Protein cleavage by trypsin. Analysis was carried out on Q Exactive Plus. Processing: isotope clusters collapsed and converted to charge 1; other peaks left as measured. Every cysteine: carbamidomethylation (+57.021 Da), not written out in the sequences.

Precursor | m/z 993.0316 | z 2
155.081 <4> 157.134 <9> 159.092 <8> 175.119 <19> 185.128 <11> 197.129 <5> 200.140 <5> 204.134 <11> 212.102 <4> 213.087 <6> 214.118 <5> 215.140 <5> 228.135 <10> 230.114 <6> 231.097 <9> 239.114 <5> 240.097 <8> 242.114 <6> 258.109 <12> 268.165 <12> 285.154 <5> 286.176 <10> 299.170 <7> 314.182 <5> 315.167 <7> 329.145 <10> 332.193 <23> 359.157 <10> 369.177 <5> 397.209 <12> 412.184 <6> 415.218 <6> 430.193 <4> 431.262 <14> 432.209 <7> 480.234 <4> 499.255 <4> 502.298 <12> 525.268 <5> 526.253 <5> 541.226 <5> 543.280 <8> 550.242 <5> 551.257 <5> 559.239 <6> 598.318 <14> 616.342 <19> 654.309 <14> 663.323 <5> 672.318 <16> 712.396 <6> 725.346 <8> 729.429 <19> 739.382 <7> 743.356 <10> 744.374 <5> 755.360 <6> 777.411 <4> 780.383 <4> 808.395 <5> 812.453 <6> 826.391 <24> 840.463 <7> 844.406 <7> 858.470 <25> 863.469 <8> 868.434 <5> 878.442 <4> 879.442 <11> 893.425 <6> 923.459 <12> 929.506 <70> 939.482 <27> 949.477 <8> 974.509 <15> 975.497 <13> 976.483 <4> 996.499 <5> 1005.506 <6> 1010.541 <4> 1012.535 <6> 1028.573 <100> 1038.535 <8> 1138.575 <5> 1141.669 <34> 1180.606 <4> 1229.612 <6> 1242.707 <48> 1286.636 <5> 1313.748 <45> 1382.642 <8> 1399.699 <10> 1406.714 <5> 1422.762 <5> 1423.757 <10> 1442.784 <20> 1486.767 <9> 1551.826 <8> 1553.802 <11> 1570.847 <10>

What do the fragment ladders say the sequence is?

At charge 2+, a precursor m/z of 993.0316 gives a neutral mass of 1984.049 Da.

y ladder, read from the C-terminal end, beginning with water plus a proton (19.018):
y2 204.134: +185.116 = a gap that fits G + K (order open)
y3 332.193: +128.059 = Q
y4 431.262: +99.069 = V
y5 502.298: +71.036 = A
y6 616.342: +114.044 = N
y7 729.429: +113.087 = L/I
y8 858.470: +129.041 = E
y9 929.506: +71.036 = A
y10 1028.573: +99.067 = V
y11 1141.669: +113.096 = L/I
y12 1242.707: +101.038 = T
y13 1313.748: +71.041 = A
y14 1442.784: +129.036 = E
y15 1570.847: +128.063 = Q
From the final y ion to the full peptide (MH+): 414.21 = a gap that this step does not resolve

b ladder, starting at 1.007 for a proton, read from the N-terminus:
b2 185.128: +184.121 = a gap that fits A + L/I (order open)
b3 286.176: +101.048 = T
b4 415.218: +129.042 = E
b5 543.280: +128.062 = Q
b6 672.318: +129.038 = E
b7 743.356: +71.038 = A
b8 844.406: +101.050 = T

Result: [184.121 Da]TEQEATLVAELNAVQ[185.116 Da], incomplete where a mass is shown. L is written for L/I.

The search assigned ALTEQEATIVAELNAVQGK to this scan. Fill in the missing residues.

The gap of 184.121 is AL, calculated 184.121.
The gap of 185.116 is GK, calculated 185.116.
Its calculated mass is 1984.048 Da, and the precursor gives 1984.049.

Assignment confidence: 99%
Peak identities:
m/z 157.13: a_2
m/z 185.13: b_2
m/z 197.13: internal-LT-H2O
m/z 200.14: internal-LN-CO
m/z 204.13: y_2
m/z 213.09: internal-TE-H2O
m/z 215.14: internal-LT
m/z 228.14: internal-LN
m/z 230.11: internal-EQ-CO
m/z 231.10: internal-TE
m/z 240.10: internal-EQ-H2O
m/z 258.11: internal-EQ
m/z 268.17: b_3-H2O
m/z 285.15: internal-NAV
m/z 286.18: b_3
m/z 299.17: internal-LNA
m/z 314.18: y_3-H2O
m/z 315.17: y_3-NH3
m/z 329.15: internal-QEA
m/z 332.19: y_3
m/z 359.16: internal-TEQ
m/z 397.21: b_4-H2O
m/z 415.22: b_4
m/z 430.19: internal-QEAT
m/z 431.26: y_4
m/z 502.30: y_5
m/z 525.27: b_5-H2O
m/z 526.25: b_5-NH3
m/z 543.28: b_5
m/z 616.34: y_6
m/z 654.31: b_6-H2O
m/z 672.32: b_6
m/z 712.40: y_7-NH3
m/z 725.35: b_7-H2O
m/z 729.43: y_7
m/z 743.36: b_7
m/z 777.41: y_15-NH3^2
m/z 826.39: b_8-H2O
m/z 840.46: y_8-H2O
m/z 844.41: b_8
m/z 858.47: y_8
m/z 929.51: y_9
m/z 939.48: b_9-H2O
m/z 1028.57: y_10
m/z 1141.67: y_11
m/z 1242.71: y_12
m/z 1313.75: y_13
m/z 1442.78: y_14
m/z 1570.85: y_15